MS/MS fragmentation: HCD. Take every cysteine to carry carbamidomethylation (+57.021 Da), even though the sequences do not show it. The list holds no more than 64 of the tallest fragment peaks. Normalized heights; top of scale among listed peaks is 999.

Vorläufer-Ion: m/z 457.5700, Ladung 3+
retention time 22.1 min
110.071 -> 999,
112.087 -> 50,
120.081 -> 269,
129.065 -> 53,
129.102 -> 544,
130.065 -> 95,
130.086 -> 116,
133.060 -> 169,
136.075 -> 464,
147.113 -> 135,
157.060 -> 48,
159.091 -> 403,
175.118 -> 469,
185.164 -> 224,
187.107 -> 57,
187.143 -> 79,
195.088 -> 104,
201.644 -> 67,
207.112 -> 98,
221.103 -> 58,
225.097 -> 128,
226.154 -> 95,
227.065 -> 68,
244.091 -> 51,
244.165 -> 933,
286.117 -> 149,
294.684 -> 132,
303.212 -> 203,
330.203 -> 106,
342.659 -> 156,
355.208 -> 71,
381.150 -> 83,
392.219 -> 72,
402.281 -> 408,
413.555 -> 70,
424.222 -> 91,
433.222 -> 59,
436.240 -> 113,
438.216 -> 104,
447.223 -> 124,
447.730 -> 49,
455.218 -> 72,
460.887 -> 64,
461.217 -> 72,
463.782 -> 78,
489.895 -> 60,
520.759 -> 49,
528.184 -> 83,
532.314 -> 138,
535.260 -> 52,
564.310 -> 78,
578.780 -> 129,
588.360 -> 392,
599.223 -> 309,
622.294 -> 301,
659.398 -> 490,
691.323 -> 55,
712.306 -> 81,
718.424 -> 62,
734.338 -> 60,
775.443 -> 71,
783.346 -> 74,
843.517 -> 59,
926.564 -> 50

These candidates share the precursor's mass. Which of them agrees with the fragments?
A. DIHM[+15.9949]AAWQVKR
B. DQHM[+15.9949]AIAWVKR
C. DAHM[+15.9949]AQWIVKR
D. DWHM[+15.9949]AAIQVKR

It's B: DQHM[+15.9949]AIAWVKR. b and y ion matches: 4 for A, 16 for B, 4 for C and 4 for D.

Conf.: very strong
Peak labels:
| m/z | ion |
|---|---|
| 175.118 | y1 |
| 303.212 | y2 |
| 402.281 | y3 |
| 201.644 | y3^2+ |
| 588.360 | y4 |
| 294.684 | y4^2+ |
| 659.398 | y5 |
| 330.203 | y5^2+ |
| 843.517 | y7 |
| 564.310 | y9^2+ |
| 244.091 | b2 |
| 381.150 | b3 |
| 528.184 | b4 |
| 599.223 | b5 |
| 712.306 | b6 |
| 783.346 | b7 |
| 532.314 | y9-64^2+ |
| 227.065 | b2-17 |
| 436.240 | parent-64^3+ |
| 110.071 | imm(H) |
| 112.087 | imm(R-17) |
| 159.091 | imm(W) |